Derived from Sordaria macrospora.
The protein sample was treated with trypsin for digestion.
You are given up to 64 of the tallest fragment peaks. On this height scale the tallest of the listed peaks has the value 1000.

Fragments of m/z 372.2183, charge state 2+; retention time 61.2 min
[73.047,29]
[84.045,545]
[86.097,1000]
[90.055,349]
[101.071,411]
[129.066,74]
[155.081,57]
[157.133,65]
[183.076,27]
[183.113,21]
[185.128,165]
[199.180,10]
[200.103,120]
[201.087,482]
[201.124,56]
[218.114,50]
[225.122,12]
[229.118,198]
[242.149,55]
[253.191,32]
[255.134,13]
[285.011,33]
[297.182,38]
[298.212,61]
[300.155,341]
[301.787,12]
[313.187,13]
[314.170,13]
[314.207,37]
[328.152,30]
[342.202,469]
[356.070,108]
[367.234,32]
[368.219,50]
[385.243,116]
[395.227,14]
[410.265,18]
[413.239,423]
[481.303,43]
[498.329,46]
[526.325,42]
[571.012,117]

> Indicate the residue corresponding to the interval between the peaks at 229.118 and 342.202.
That is a gap of 113.084, so it matches leucine or isoleucine (L/I) (residue mass 113.084).

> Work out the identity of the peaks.
86.097	imm. L/I
84.045	imm. Q-NH3
201.087	y2-NH3
342.202	b3
413.239	b4
101.071	imm. Q
90.055	y1
300.155	int. DLA
229.118	b2
185.128	int. LA
200.103	y2-H2O
385.243	a4
157.133	int. LA-CO
298.212	int. LAL
201.124	a2
242.149	int. LQ
218.114	y2
498.329	a5
526.325	b5
314.207	a3
395.227	b4-H2O
313.187	y3-H2O
314.170	y3-NH3

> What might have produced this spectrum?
{"LDLALQA": "99%"}

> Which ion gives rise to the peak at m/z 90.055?
mz=90.055; ion=y1; description=the last residue (A), charge 1+

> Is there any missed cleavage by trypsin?
Missed sites: 0.

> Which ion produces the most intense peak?
m/z 86.097: imm. L/I, the immonium ion of leucine or isoleucine.

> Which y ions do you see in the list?
y1 and y2.